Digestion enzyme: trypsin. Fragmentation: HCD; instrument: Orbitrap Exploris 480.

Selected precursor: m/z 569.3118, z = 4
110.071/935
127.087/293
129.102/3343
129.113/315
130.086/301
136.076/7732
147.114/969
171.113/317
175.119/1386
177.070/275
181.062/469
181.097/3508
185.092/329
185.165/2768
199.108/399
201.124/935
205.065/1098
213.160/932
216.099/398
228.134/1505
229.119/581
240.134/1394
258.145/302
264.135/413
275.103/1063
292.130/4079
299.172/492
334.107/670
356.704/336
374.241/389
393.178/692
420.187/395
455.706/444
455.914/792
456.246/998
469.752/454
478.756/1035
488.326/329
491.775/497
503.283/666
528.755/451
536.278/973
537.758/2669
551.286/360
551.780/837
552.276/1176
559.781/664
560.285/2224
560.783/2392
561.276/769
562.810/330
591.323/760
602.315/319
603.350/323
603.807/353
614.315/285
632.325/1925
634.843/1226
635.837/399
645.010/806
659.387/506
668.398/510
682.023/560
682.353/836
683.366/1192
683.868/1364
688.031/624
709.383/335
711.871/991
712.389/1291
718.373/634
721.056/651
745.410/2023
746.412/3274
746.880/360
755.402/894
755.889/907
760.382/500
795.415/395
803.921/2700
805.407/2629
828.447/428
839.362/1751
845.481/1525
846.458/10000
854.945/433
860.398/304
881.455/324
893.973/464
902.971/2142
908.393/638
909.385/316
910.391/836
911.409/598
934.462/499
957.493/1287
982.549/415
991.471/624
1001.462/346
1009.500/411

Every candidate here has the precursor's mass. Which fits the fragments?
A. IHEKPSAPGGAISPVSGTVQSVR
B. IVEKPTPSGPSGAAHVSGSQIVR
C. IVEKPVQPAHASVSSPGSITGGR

B = IVEKPTPSGPSGAAHVSGSQIVR. Matched b and y fragment ions: 4 for A, 22 for B and 8 for C.

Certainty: near certain, 99%
Identified fragments: 175.119 y1; 659.387 y6; 746.412 y7; 845.481 y8; 982.549 y9; 491.775 y9²⁺; 562.810 y11²⁺; 591.323 y12²⁺; 634.843 y13²⁺; 683.366 y14²⁺; 455.914 y14³⁺; 711.871 y15²⁺; 755.402 y16²⁺; 803.921 y17²⁺; 536.278 y17³⁺; 902.971 y19²⁺; 602.315 y19³⁺; 645.010 y20³⁺; 688.031 y21³⁺; 721.056 y22³⁺; 213.160 b2; 668.398 b6; 828.447 y8-NH3; 746.880 y16-NH3²⁺; 795.415 y17-NH3²⁺; 893.973 y19-H2O²⁺; 185.165 a2; 216.099 internal SGA; 456.246 internal EKPT; 110.071 imm H; 129.113 imm R; 683.868 y14²⁺ M+1